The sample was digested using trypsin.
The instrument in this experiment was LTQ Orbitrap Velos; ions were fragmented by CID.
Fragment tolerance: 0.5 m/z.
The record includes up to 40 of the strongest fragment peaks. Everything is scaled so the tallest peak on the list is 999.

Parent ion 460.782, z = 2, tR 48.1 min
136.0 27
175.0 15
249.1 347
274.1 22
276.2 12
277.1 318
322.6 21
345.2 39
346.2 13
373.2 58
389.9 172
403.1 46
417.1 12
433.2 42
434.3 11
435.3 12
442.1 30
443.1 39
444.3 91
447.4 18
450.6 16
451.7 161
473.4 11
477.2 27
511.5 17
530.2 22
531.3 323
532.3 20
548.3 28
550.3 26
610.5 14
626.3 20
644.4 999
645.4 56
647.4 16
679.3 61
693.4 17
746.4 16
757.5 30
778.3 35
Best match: YLLSAVVR
Estimated probability: 50%
Other possibilities: YLISAVVR, probability 50%
Measured neutral mass: 919.549 Da
Marked peaks for the leading candidate:
mz,ion
175.0,y1
249.1,a2
274.1,y2
277.1,b2
322.6,y6²⁺
373.2,y3
444.3,y4
451.7,precursor-H2O²⁺
477.2,b4
530.2,b5-H2O
531.3,y5
532.3,y5 iso1
548.3,b5
644.4,y6
645.4,y6 iso1
647.4,b6
746.4,b7
757.5,y7